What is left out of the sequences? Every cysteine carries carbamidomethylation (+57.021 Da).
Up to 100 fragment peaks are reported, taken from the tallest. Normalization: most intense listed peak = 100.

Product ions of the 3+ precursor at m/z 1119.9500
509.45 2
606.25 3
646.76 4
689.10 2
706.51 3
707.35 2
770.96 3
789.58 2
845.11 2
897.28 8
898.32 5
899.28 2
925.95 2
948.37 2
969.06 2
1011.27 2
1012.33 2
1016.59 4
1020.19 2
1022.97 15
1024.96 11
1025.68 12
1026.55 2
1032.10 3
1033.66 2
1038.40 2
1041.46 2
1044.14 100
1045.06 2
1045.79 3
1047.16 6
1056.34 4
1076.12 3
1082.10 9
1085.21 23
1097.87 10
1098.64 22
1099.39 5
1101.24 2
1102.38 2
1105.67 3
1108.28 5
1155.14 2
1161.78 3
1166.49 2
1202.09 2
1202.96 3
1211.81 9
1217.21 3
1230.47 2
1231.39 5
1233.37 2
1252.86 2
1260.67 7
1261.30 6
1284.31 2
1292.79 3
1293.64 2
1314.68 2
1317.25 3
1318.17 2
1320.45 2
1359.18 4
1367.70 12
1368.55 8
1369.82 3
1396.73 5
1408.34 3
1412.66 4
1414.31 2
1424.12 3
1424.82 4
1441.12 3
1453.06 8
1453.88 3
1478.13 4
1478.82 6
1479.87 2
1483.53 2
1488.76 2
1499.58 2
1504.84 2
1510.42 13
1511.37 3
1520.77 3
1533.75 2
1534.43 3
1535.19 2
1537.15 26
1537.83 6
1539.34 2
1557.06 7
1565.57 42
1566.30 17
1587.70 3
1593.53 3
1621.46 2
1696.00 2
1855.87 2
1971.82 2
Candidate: NIGPAGLTIVIVKEDLIQTEN[+0.9840]KLPSM[+15.9949]LDYR
P(correct): 0.45
Could also be: NIGPAGLTIVIVKEDLIQ[+0.9840]TENKLPSM[+15.9949]LDYR (0.30)
Too few site-determining ions to place the modification firmly.
Precursor neutral mass: 3356.828 Da
Peak labels (first sequence): {"1044.14": "b20-H2O²⁺ or y28³⁺", "1565.57": "y28²⁺", "1537.15": "y27²⁺", "1025.68": "y27³⁺", "1082.10": "y29³⁺", "1211.81": "y20²⁺", "1453.06": "y25²⁺ or b27²⁺", "897.28": "y7", "1261.30": "y21²⁺", "898.32": "y7 isotope", "1396.73": "b26²⁺", "1231.39": "b23²⁺", "1424.82": "y24²⁺", "1105.67": "y18²⁺", "1520.77": "b15", "606.25": "b7-NH3", "1041.46": "y17²⁺"}

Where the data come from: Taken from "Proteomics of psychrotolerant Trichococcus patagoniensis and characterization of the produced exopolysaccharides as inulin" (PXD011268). Sample origin: Trichococcus patagoniensis. Conditions of this sample: strain: DSM 18806T; material: cells; treatment: growth at 30 °C; extract: French press lysate, in-gel tryptic digest; fraction: gel slice b. The enzyme used for digestion was trypsin. The spectra come from LTQ Orbitrap, and fragmentation was by CID. Fragment tolerance: 0.5 m/z.